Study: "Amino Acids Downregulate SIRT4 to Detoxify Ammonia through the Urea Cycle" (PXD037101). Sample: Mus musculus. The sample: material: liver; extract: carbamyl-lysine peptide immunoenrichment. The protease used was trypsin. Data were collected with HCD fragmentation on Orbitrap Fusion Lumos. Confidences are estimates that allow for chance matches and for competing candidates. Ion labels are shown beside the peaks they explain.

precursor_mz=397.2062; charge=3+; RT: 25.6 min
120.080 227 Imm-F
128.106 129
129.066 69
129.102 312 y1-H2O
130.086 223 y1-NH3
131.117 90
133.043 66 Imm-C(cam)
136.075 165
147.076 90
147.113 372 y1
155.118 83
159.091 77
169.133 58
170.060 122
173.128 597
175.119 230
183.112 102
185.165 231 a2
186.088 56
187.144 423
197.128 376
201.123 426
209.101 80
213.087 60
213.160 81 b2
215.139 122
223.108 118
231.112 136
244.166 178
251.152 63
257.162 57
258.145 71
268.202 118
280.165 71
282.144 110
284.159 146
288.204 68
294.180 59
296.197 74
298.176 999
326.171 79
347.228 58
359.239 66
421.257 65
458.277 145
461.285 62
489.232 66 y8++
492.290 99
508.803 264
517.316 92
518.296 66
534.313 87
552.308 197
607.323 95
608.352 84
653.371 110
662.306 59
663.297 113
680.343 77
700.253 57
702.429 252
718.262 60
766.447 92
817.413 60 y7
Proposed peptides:
1) LVC(cam)GEHSFIK (90%)
Modifications: carbamidomethylation on C3 | Mass error: +0.5 ppm | Matched intensity: 17% | Cleavages seen: 3 of 9 | Protein match: Interferon-activable protein 204 (Ifi204, P0DOV2) | Position in protein: 402-411 | Observed mass: 1188.597 Da | Order not fixed by the main ion series: L1-V2, G4-I9